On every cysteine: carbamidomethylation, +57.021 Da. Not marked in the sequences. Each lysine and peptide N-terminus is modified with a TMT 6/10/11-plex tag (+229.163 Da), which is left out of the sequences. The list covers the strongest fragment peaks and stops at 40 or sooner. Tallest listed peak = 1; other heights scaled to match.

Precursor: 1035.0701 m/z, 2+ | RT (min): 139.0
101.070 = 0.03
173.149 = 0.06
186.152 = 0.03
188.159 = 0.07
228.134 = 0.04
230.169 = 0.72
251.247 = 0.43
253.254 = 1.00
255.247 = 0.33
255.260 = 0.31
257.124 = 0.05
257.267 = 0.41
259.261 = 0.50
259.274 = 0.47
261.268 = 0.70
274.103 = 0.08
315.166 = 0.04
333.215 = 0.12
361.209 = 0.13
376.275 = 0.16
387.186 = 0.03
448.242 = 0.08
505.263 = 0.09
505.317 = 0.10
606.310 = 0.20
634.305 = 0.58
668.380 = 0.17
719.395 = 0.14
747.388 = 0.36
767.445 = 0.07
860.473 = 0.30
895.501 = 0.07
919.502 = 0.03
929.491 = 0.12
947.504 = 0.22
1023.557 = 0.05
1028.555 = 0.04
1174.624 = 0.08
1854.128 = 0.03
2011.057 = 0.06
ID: MSGEILSVQQVYEK
Match confidence: 0.99
Formula: C86[13C]8H155N19[15N]2O28S | Precursor mass error: -1.1 ppm | Intensity explained: 47% | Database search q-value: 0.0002 | Protein match: 60S ribosomal protein L18a (MGAL_10B061238, A0A8B6F3Z0) | Taxon: Mytilus galloprovincialis
Ions assigned: 376.275 is y1 | 505.317 is y2 | 668.380 is y3 | 767.445 is y4 | 895.501 is y5 | 1023.557 is y6 | 361.209 is b1 | 448.242 is b2 | 505.263 is b3 | 634.305 is b4 | 747.388 is b5 | 860.473 is b6 | 947.504 is b7 | 1174.624 is b9 | 929.491 is b7-18 | 1028.555 is b8-18 | 333.215 is a1 | 606.310 is a4 | 719.395 is a5 | 274.103 is int(SGE) | 315.166 is int(SVQ) | 387.186 is int(SGEI) | 101.070 is Q immonium | 230.169 is cleaved tag

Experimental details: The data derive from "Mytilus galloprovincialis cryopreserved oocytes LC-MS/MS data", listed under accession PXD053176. The sample comes from Mytilus galloprovincialis. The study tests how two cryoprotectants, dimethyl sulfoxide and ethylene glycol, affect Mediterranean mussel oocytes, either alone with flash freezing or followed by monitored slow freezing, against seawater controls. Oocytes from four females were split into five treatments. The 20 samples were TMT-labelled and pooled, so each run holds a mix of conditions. Sample conditions: material: oocytes; multiplexed conditions: seawater control, DMSO 1.5 M, ethylene glycol 1.5 M, each cryoprotectant with flash freezing or monitored slow freezing; fraction: 5. The sample was digested using trypsin. For these measurements the instrument was LTQ Orbitrap Elite.